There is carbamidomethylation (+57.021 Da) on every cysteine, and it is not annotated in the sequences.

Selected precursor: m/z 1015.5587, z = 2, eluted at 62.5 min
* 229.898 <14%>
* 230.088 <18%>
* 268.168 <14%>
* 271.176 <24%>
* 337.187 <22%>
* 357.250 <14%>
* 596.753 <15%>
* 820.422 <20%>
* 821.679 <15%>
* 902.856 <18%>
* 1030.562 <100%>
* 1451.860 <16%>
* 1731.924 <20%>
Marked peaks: [(820.422, "y9"), (1030.562, "y11"), (1731.924, "y18"), (268.168, "internal IPG")]
Candidate sequences:
1. GGAIPGLSFSLPIGIFGGGGQK, probability 0.60
Precursor neutral mass: 2029.103 Da

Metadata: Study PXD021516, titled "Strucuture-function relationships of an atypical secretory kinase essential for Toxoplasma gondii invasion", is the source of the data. Source organism: Toxoplasma gondii GT1. Proteolytic enzyme: trypsin. The measurements were made on Q Exactive Plus.